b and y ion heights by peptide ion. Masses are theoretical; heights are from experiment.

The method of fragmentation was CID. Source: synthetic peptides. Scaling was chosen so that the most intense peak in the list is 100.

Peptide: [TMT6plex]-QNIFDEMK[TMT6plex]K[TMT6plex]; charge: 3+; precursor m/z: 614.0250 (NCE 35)
358.23	6	b1
367.27	3	y2 2+
376.28	8	y1
432.79	20	y3 2+
472.27	6	b2
497.31	100	y4 2+
554.83	6	y5 2+
585.36	13	b3
628.36	11	y6 2+
684.90	7	y7 2+
732.42	10	b4
733.53	12	y2
741.92	28	y8 2+
847.45	43	b5
864.57	1	y3
976.49	6	b6
993.62	2	y4
1107.53	1	b7
1108.64	2	y5
1255.71	1	y6

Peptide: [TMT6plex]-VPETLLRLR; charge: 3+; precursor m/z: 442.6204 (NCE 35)
175.12	22	y1
279.20	3	y4 2+
288.20	9	y2
329.24	85	b1
335.74	4	y5 2+
386.26	100	y6 2+
426.29	8	b2
499.31	39	y8 2+
519.83	32	b7 2+
555.33	53	b3
557.39	9	y4
576.37	14	b8 2+
656.38	15	b4
670.47	1	y5
769.47	5	b5
771.52	1	y6

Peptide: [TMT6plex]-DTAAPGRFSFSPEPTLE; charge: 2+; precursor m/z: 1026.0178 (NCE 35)
345.20	15	b1
446.24	13	b2
459.24	18	y4
517.28	25	b3
566.80	1	b9 2+
588.29	38	y5
640.34	3	b10 2+
683.84	8	y12 2+
685.34	8	y6
732.36	3	y13 2+
742.39	2	b6
772.37	6	y7
796.90	100	b13 2+
845.43	10	b14 2+
853.92	1	y16 2+
895.95	53	b15 2+
898.49	6	b7
919.44	1	y8
952.49	64	b16 2+
1006.47	2	y9
1045.56	3	b8
1132.59	4	b9
1153.54	1	y10
1279.66	12	b10
1309.64	3	y11
1366.66	23	y12
1463.72	57	y13
1534.75	13	y14
1592.79	30	b13
1605.79	9	y15
1689.84	2	b14
1706.84	17	y16

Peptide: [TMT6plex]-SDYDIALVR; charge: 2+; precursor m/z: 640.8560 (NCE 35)
229.66	3	y4 2+
274.19	2	y2
317.20	4	b1
387.27	2	y3
425.25	1	y7 2+
432.23	35	b2
458.31	4	y4
571.39	96	y5
595.29	12	b3
686.42	4	y6
710.32	100	b4
823.40	11	b5
849.48	28	y7
894.44	22	b6
964.51	5	y8
1007.52	20	b7
1106.59	13	b8

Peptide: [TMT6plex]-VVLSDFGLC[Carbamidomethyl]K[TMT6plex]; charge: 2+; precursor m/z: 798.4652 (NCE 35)
329.24	32	b1
376.28	13	y1
427.24	3	y5 2+
428.31	41	b2
536.31	25	y2
541.39	30	b3
628.42	16	b4
649.39	7	y3
706.41	27	y4
743.45	100	b5
853.48	100	y5
890.52	16	b6
947.54	12	b7
968.51	20	y6
1055.54	52	y7
1060.62	14	b8
1168.62	41	y8
1220.65	7	b9
1267.69	46	y9

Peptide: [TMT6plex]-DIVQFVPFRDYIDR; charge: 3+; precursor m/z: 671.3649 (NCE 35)
345.20	15	b1
403.23	1	y3
419.21	1	y6 2+
458.28	13	b2
541.27	5	y8 2+
557.35	18	b3
566.29	47	y4
590.81	3	y9 2+
664.34	3	y10 2+
681.32	6	y5
685.41	32	b4
723.90	48	b10 2+
728.37	4	y11 2+
777.91	5	y12 2+
805.43	12	b11 2+
832.48	30	b5
834.45	17	y13 2+
861.97	12	b12 2+
919.49	100	b13 2+
931.55	20	b6
1081.54	2	y8

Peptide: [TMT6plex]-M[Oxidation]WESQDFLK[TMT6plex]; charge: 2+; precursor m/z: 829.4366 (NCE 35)
376.28	25	y1
377.21	10	b1
489.36	8	y2
563.28	3	b2
636.43	100	y3
692.33	11	b3
751.46	14	y4
779.36	3	b4
879.51	5	y5
907.42	4	b5
966.55	34	y6
1022.45	44	b6
1095.59	12	y7
1169.51	5	b7
1281.67	21	y8
1282.60	20	b8

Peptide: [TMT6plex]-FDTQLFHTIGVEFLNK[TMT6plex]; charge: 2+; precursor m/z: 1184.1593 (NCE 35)
376.28	14	y1
377.24	6	b1
490.32	17	y2
492.27	28	b2
574.85	5	y8 2+
593.31	3	b3
603.40	10	y3
610.32	10	b8 2+
721.37	35	b4
744.91	1	b11 2+
750.47	23	y4
809.43	3	b12 2+
823.98	2	y12 2+
834.46	59	b5
879.51	24	y5
882.96	5	b13 2+
938.53	7	y14 2+
939.50	5	b14 2+
978.58	8	y6
981.52	65	b6
996.53	9	b15 2+
1035.60	100	y7
1118.58	42	b7
1148.69	38	y8
1219.63	15	b8
1249.74	41	y9
1332.71	11	b9
1386.79	38	y10
1389.74	17	b10
1488.80	15	b11
1533.86	35	y11
1617.85	14	b12
1646.95	7	y12
1764.92	1	b13
1775.01	2	y13
1876.05	14	y14
1878.00	11	b14
1991.08	2	y15
1992.04	11	b15

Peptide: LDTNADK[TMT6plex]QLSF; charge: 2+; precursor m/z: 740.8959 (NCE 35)
253.12	3	y2
330.17	2	b3
366.20	4	y3
426.26	3	y5 2+
444.21	4	b4
483.78	3	y6 2+
494.26	7	y4
515.25	7	b5
519.30	3	y7 2+
558.30	18	b8 2+
576.32	9	y8 2+
614.84	100	b9 2+
626.84	14	y9 2+
630.27	7	b6
658.36	67	b10 2+
684.35	4	y10 2+
851.52	13	y5
966.55	18	y6
987.53	21	b7
1037.58	8	y7
1115.59	20	b8
1151.63	3	y8
1228.67	5	b9
1252.67	3	y9

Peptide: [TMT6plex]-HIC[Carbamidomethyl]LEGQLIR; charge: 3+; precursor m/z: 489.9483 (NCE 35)
175.12	7	y1
240.66	2	b2 2+
288.20	11	y2
320.68	92	b3 2+
367.23	41	b1
377.22	36	b4 2+
401.29	15	y3
414.75	6	y7 2+
441.74	47	b5 2+
470.25	15	b6 2+
480.31	33	b2
494.77	3	y8 2+
529.35	12	y4
534.28	18	b7 2+
551.31	17	y9 2+
586.37	100	y5
590.82	12	b8 2+
640.34	26	b3
647.36	3	b9 2+
715.41	69	y6
753.43	10	b4
828.49	36	y7
882.47	3	b5
939.49	1	b6
988.52	4	y8

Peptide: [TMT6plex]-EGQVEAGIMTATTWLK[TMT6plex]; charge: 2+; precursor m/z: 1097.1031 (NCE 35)
359.21	15	b1
376.28	35	y1
416.23	9	b2
489.36	31	y2
544.29	49	b3
643.36	47	b4
675.44	37	y3
772.40	100	b5
776.49	33	y4
825.46	2	y13 2+
843.44	61	b6
877.53	37	y5
900.46	70	b7
918.00	3	y15 2+
948.57	37	y6
1013.55	84	b8
1049.62	41	y7
1144.59	43	b9
1180.66	82	y8
1245.63	23	b10
1293.74	19	y9
1316.67	17	b11
1350.77	65	y10
1417.72	16	b12
1421.80	71	y11
1518.77	6	b13
1550.84	40	y12
1649.91	21	y13
1704.85	5	b14
1777.97	2	y14
1817.93	23	b15
1834.99	18	y15